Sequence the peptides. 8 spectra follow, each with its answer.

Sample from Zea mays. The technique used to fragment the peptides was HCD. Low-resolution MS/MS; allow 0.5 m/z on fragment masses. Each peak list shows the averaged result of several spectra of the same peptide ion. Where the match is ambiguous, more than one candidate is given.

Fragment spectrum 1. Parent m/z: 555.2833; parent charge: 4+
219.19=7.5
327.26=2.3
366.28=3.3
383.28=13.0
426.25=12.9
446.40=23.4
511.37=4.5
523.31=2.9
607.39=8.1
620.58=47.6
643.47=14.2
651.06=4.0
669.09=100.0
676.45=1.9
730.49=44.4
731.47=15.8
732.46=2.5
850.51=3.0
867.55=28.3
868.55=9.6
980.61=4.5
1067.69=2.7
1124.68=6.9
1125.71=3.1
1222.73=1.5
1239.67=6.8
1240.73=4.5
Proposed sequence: LLVFDYMPN[+0.9840]GSLHSFLHAR
Assignment confidence: 99%
Assigned peaks:
383.28 → y3
446.40 → y12(3+)
620.58 → y11(2+)
643.47 → y5
669.09 → y12(2+)
730.49 → y6
731.47 → y6 isotope
850.51 → y7-17
867.55 → y7
868.55 → y7 isotope
980.61 → y8
1067.69 → y9
1124.68 → y10
1125.71 → y10 isotope
1239.67 → y11
1240.73 → y11 isotope

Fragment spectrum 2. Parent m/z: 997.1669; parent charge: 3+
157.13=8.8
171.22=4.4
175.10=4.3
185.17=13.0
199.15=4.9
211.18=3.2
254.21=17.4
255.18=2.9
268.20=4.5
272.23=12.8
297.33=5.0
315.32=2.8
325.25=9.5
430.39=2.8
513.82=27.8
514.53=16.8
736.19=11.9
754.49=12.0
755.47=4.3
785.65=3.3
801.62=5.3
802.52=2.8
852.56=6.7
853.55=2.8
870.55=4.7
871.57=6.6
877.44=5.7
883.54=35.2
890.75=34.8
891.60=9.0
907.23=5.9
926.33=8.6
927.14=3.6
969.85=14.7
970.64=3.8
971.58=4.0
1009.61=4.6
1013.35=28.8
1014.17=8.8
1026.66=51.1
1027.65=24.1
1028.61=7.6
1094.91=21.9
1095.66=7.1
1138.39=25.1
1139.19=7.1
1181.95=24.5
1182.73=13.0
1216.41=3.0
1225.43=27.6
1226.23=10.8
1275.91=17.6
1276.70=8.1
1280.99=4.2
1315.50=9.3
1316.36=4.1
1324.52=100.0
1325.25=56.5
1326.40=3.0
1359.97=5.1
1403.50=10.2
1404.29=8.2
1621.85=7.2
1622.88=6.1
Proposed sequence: LASAPTSSSYSSAPLVGGASGDPAVAEEVRR
Assignment confidence: 99%
Assigned peaks:
157.13 → a2 or y1-18
175.10 → y1
185.17 → b2
254.21 → b3-18
272.23 → b3
325.25 → b4-18
430.39 → y3
513.82 → y9(2+)
736.19 → y15(2+)
785.65 → y16(2+)
883.54 → y27(3+)
890.75 → y18(2+)
926.33 → y19(2+)
969.85 → y20(2+)
1009.61 → y9-17
1013.35 → y21(2+)
1026.66 → y9
1027.65 → y9 isotope
1094.91 → y22(2+)
1138.39 → y23(2+)
1181.95 → y24(2+)
1225.43 → y25(2+)
1275.91 → y26(2+)
1280.99 → b28(2+)
1324.52 → y27(2+)
1359.97 → y28(2+)
1403.50 → y29(2+)

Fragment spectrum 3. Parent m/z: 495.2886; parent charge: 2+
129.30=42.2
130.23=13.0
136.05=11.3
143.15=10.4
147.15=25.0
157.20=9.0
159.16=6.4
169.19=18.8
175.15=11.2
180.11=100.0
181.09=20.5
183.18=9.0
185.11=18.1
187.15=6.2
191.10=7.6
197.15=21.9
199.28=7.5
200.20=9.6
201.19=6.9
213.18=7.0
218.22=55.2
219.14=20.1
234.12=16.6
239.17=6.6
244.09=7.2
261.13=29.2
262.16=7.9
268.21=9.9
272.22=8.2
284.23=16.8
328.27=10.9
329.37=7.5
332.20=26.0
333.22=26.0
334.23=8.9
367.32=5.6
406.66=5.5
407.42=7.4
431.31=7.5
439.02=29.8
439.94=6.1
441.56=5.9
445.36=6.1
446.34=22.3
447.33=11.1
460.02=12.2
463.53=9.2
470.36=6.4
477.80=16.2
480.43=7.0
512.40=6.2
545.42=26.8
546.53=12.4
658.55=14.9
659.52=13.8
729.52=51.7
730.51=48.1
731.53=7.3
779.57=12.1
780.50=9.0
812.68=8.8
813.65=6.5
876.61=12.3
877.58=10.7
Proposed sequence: LM[+15.9949]ALVLDAK
Assignment confidence: 99%
Assigned peaks:
129.30 → y1-18
147.15 → y1
200.20 → y2-18
218.22 → y2
261.13 → b2
332.20 → b3
333.22 → y3
439.02 → y8(2+)
445.36 → b4
446.34 → y4
545.42 → y5
546.53 → y5 isotope
658.55 → y6
729.52 → y7
876.61 → y8

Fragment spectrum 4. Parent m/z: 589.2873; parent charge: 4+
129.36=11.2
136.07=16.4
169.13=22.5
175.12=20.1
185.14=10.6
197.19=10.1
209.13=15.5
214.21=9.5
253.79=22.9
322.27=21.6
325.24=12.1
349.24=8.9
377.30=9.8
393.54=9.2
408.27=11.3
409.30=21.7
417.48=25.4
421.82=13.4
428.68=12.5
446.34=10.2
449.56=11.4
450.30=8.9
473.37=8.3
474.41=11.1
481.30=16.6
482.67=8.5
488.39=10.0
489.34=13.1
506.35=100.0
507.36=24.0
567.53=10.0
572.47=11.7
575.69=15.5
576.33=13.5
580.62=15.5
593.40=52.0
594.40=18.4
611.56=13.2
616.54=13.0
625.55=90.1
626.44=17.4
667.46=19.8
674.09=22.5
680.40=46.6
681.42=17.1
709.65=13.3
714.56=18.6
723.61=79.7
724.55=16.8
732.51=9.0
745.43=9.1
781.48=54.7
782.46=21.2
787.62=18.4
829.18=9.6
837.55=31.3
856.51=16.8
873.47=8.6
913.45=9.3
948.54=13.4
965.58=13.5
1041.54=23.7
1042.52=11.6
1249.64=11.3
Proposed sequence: PAAHSSYQAQHAPVQTSSPSFR
Assignment confidence: 99%
Assigned peaks:
136.07 → imm(Y)
169.13 → b2
175.12 → y1
253.79 → y4(2+)
322.27 → y2
377.30 → b4
409.30 → y3
421.82 → b8(2+)
489.34 → y4-17
506.35 → y4
507.36 → y4 isotope
576.33 → y5-17
593.40 → y5
594.40 → y5 isotope
616.54 → b12-18(2+)
625.55 → b12(2+)
674.09 → b13(2+)
680.40 → y6
681.42 → y6 isotope
714.56 → b14-18(2+) or b7
723.61 → b14(2+)
781.48 → y7
782.46 → y7 isotope
787.62 → b15(2+)
829.18 → b16-18(2+)
913.45 → b9
1041.54 → b10
1042.52 → b10 isotope
1249.64 → b12

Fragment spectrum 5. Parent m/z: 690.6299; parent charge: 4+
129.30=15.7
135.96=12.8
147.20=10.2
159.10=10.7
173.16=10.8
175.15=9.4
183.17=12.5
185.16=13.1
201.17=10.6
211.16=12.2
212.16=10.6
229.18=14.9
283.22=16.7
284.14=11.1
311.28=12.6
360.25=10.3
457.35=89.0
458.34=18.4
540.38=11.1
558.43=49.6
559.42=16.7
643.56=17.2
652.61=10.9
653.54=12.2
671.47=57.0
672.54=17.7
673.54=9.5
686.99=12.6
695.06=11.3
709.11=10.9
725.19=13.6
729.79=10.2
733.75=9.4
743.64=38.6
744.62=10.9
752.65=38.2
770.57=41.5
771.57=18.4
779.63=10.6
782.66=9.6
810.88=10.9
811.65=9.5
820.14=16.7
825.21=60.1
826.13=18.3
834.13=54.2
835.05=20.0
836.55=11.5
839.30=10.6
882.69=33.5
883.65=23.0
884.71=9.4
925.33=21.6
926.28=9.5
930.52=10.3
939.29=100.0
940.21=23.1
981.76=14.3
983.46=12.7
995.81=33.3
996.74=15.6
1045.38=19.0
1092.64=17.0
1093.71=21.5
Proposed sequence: LSTLETDRVYTHSYPLIVLTPGGVK
Assignment confidence: 99%
Assigned peaks:
147.20 → y1
173.16 → a2
183.17 → b2-18
201.17 → b2
229.18 → y2-17 or y5(2+)
360.25 → y4
457.35 → y5
458.34 → y5 isotope
540.38 → y6-18
558.43 → y6
559.42 → y6 isotope
671.47 → y7
709.11 → b12(2+)
743.64 → b13-18(2+)
752.65 → b13(2+)
770.57 → y8
771.57 → y8 isotope
782.66 → y15-18(2+) or y21(3+)
820.14 → b22(3+) or y22(3+)
825.21 → b14-18(2+)
834.13 → b14(2+)
882.69 → b15(2+)
883.65 → y9
884.71 → y9 isotope
939.29 → b16(2+)
995.81 → b17(2+)
996.74 → y10
1045.38 → b18(2+)
1092.64 → b19-18(2+)
1093.71 → y11

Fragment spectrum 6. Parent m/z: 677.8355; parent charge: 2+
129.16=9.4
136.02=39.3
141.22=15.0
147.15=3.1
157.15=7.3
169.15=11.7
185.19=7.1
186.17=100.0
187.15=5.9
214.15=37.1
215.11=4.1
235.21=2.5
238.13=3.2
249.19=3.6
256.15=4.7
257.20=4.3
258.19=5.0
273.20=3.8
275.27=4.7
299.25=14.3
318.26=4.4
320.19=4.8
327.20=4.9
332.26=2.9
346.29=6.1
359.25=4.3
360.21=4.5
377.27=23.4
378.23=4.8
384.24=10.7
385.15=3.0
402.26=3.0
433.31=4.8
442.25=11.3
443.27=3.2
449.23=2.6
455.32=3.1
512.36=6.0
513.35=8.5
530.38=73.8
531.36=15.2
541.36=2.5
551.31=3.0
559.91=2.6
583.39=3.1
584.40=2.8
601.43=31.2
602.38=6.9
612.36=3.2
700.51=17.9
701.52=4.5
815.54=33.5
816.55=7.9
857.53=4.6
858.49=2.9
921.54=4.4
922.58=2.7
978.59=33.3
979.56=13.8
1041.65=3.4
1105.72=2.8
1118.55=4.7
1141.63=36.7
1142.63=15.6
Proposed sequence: NVYYDVAPSAQK
Assignment confidence: 99%
Assigned peaks:
129.16 → y1-18
136.02 → imm(Y)
147.15 → y1
186.17 → a2
214.15 → b2
258.19 → y2-17
275.27 → y2
346.29 → y3
359.25 → b3-18
360.21 → b3-17
377.27 → b3
378.23 → b3 isotope
433.31 → y4
513.35 → y5-17
530.38 → y5
531.36 → y5 isotope
583.39 → y6-18
601.43 → y6
602.38 → y6 isotope
700.51 → y7
701.52 → y7 isotope
815.54 → y8
816.55 → y8 isotope
978.59 → y9
979.56 → y9 isotope
1141.63 → y10
1142.63 → y10 isotope

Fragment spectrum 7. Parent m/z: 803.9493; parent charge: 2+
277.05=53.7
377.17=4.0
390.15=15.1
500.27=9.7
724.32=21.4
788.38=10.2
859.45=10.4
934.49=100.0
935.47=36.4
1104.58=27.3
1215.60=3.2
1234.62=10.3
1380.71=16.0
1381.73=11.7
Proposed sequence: LLFEVAPLGFLMEK
Assignment confidence: 90%
Assigned peaks:
390.15 → y3-17
724.32 → y6
934.49 → y8
935.47 → y8 isotope
1104.58 → y10
1215.60 → y11-18
1380.71 → y12
1381.73 → y12 isotope

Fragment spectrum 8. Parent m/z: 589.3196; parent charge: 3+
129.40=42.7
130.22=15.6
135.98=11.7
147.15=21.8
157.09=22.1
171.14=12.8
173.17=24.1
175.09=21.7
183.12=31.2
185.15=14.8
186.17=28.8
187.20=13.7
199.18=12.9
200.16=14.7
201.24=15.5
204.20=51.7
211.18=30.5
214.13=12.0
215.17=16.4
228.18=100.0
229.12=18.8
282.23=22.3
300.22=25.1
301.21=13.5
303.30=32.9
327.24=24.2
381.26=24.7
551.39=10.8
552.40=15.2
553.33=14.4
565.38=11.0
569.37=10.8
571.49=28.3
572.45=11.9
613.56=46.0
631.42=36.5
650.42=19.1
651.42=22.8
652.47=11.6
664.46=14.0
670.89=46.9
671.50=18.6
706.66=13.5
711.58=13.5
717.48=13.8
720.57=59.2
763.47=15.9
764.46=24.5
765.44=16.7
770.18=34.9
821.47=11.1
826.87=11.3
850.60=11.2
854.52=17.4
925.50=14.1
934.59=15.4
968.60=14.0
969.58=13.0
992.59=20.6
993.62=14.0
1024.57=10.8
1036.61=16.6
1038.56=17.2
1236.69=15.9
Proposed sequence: LNVVN[+0.9840]GSINHETAIVGK
Assignment confidence: 90%
Alternative assignments: LNVVNGSIN[+0.9840]HETAIVGK (prob. 10%)
These differ only in where the modification sits.
Assigned peaks (best match):
147.15 → y1
186.17 → y2-18
200.16 → a2
204.20 → y2
211.18 → b2-17
228.18 → b2
303.30 → y3
327.24 → b3
613.56 → y12(2+)
631.42 → b12-18(2+)
670.89 → y13(2+)
711.58 → y14-18(2+)
717.48 → y7
720.57 → y14(2+)
770.18 → y15(2+)
826.87 → y16(2+)
854.52 → y8
968.60 → y9